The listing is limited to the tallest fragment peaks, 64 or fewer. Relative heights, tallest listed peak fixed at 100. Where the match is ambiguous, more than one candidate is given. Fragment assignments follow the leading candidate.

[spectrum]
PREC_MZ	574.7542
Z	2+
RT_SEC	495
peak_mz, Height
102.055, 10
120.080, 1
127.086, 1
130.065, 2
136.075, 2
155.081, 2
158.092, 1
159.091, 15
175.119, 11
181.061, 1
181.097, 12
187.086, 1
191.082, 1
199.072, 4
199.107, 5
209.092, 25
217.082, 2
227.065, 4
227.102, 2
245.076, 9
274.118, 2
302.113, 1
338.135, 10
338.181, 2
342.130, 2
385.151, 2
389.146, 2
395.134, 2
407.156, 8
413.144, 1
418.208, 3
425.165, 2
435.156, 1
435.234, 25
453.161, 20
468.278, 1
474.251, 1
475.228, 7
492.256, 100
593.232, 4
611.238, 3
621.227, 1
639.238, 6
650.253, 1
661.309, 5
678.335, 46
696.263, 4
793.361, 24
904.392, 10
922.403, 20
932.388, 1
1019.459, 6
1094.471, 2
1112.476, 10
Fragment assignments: y1 175.119, y2 338.181, y3 435.234, y4 492.256, y5 678.335, y6 793.361, y7 922.403, y8 1019.459, b2 227.102, y1-NH3 158.092, y3-NH3 418.208, y4-NH3 475.228, y5-NH3 661.309, y7-H2O 904.392, b2-H2O 209.092, b3-H2O 338.135, b4-H2O 453.161, b5-H2O 639.238, b6-H2O 696.263, a1 102.055, a2 199.107, internal GP-CO 127.086, internal GP 155.081, internal ED-CO 217.082, internal ED-H2O 227.065, internal ED 245.076, internal DW-CO 274.118, internal DW 302.113, internal PED 342.130, Y immonium 136.075, W immonium 159.091
Likeliest peptide: EPEDWGPYR (prob. 99%)
Chemical formula: C52H69N13O17 | Theoretical neutral mass: 1147.4934 Da | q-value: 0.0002 | Precursor neutral mass: 1147.494 Da | Stretches of unproven order: none

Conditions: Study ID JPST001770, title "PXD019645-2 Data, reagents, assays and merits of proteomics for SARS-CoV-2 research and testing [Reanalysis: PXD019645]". Digestion enzyme: trypsin. Acquisition instrument: Orbitrap Fusion Lumos.